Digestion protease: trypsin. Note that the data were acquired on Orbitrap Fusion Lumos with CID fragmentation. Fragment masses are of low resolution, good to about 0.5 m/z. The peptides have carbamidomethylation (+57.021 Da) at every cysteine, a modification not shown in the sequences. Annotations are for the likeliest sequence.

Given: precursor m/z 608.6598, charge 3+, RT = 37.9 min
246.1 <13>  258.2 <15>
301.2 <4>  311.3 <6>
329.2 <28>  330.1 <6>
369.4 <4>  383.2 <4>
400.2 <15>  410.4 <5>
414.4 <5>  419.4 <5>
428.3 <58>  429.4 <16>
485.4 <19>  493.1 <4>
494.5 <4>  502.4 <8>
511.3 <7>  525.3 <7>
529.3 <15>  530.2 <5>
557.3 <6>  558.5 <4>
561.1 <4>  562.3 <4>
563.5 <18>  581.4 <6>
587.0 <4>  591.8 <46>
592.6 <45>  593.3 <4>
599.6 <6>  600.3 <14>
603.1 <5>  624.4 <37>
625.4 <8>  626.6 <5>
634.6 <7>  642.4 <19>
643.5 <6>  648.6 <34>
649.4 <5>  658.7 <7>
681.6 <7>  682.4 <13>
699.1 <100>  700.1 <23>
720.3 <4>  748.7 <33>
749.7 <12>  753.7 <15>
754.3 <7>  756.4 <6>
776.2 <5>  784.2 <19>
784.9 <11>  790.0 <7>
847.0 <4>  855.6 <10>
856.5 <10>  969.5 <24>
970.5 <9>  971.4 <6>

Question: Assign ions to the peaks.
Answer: y(2) +AR at 246.1, y(5) +PVD at 557.3, y(9) at 969.5, y(9)++ at 485.4, y(10)++ +R at 563.5, y(11)++ +G at 591.8, y(12)++ +I at 648.6, y(13)++ +T at 699.1, y(14)++ +V at 748.7, y(15)++ +A at 784.2, b(3) +SGL at 258.2, b(4) +A at 329.2, b(6) +VT at 529.3, b(7) +I at 642.4, b(9) +GR at 855.6, b(16)++ at 790.0, b(4)-H2O at 311.3, b(6)-H2O at 511.3, b(7)-H2O at 624.4, a(5) at 400.2, b(9)++ or b(5) at 428.3, b(6) 13C at 530.2, b(7)-H2O 13C at 625.4, b(7) 13C at 643.5, y(9) 13C at 970.5

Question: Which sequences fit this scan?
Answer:
* SGLAVTIGRPGEEPVDAR (0.99)